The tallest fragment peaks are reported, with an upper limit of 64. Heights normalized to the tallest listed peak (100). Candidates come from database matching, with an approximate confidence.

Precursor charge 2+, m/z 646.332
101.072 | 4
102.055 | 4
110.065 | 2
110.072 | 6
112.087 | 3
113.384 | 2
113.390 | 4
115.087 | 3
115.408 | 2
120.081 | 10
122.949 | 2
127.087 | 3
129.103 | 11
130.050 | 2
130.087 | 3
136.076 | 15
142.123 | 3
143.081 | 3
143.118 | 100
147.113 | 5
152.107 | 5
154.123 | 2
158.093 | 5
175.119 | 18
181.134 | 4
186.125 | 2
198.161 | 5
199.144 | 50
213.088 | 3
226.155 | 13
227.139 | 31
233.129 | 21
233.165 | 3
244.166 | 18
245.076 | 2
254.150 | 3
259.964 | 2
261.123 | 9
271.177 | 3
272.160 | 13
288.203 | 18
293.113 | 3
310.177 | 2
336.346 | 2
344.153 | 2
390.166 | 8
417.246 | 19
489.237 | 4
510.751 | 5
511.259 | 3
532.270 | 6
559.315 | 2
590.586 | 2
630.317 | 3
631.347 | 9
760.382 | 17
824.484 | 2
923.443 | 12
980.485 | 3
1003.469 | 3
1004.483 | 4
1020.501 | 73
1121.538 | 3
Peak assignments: 175.119 = y(1), 288.203 = y(2), 417.246 = y(3), 631.347 = y(5), 923.443 = y(7), 1020.501 = y(8), 510.751 = y(8)^2, 1121.538 = y(9), 272.160 = b(2), 532.270 = b(4), 760.382 = b(6), 158.093 = y(1)-17, 271.177 = y(2)-17, 1003.469 = y(8)-17, 254.150 = b(2)-18, 143.118 = a(1), 244.166 = a(2), 233.129 = internal-PY-28, 245.076 = internal-DE, 261.123 = internal-PY, 293.113 = internal-YE, 390.166 = internal-PYE, 489.237 = internal-PYEV, 102.055 = immonium E, 112.087 = immonium R-17, 136.076 = immonium Y
Peptide: [Carbamidomethyl]-LTPYEVDELR
Confidence: 85%
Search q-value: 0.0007 | Source protein: Probable ATP-dependent RNA helicase DDX17 (DDX17, Q92841) | Residues: 144-153 | Neutral mass: 1290.649 Da

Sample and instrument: Organisms in this study: Escherichia coli and Homo sapiens. UV crosslinking of cells, OOPS interface enrichment of RNA-protein complexes, RNase release of proteins, tryptic digestion; nanoLC C18 50 cm, data-dependent top-20 HCD on Q Exactive (HEK293) or Orbitrap Lumos. Recorded for this sample: strain: HEK-293; material: cells; method: Q Exactive, data-dependent HCD, unlabeled. Proteolysis was carried out with trypsin. For these spectra the fragmentation method was HCD.